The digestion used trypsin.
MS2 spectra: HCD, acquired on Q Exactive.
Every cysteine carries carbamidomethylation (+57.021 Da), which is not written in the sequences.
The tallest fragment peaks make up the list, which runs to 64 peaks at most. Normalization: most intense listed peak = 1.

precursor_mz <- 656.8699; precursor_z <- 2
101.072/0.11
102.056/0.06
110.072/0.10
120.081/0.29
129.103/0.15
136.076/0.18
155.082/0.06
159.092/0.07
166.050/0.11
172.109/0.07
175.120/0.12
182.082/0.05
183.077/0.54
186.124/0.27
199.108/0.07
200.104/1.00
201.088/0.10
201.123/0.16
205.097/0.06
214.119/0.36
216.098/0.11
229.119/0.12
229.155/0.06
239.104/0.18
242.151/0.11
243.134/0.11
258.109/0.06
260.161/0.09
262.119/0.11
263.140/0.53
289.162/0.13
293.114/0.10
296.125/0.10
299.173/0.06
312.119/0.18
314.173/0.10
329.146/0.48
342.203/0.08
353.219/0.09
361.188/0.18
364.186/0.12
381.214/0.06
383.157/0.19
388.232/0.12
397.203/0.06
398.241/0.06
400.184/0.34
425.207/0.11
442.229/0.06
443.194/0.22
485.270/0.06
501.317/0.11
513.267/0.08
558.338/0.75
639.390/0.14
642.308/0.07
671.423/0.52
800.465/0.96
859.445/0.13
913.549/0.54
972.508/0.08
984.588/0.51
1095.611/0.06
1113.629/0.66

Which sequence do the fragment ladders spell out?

The precursor ion at m/z 656.8699 carries charge 2+, so its neutral mass is 1311.725 Da.

For the y series, read from the C-terminus and start from water plus a proton (19.018):
y1 175.120: +156.102 = R
y2 289.162: +114.042 = N
y3 388.232: +99.070 = V
y4 501.317: +113.085 = L/I
y5 558.338: +57.021 = G
y6 671.423: +113.085 = L/I
y7 800.465: +129.042 = E
y8 913.549: +113.084 = L/I
y9 984.588: +71.039 = A
y10 1113.629: +129.041 = E
Going from the last y ion to the whole peptide (MH+): 199.10 = a gap (could be A + Q, in either order)

From a start of one proton (1.007), the b ions read from the N-terminal end:
b2 200.104: +199.097 = a gap (could be A + Q, in either order)
b3 329.146: +129.042 = E
b4 400.184: +71.038 = A
b5 513.267: +113.083 = L/I
b6 642.308: +129.041 = E

Together the steps give {199.097}EALELGLVNR, with each open stretch written as its mass. Any L could be I.

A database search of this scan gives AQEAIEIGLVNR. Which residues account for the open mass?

The gap of 199.097 is AQ, calculated 199.096.
The whole peptide comes to 1311.715 Da, against 1311.725 measured.

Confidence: 99%
Matched peaks: 175.12: y1 | 289.16: y2 | 388.23: y3 | 501.32: y4 | 558.34: y5 | 671.42: y6 | 800.47: y7 | 913.55: y8 | 984.59: y9 | 1113.63: y10 | 200.10: b2 | 329.15: b3 | 400.18: b4 | 513.27: b5 | 642.31: b6 | 1095.61: y10-H2O | 183.08: b2-NH3 | 312.12: b3-NH3 | 383.16: b4-NH3 | 172.11: a2 | 485.27: a5 | 186.12: internal VN-CO | 201.09: internal EA | 214.12: internal VN | 243.13: internal IE | 258.11: internal QE | 314.17: internal EAI | 442.23: internal QEAI | 101.07: Imm-Q | 102.06: Imm-E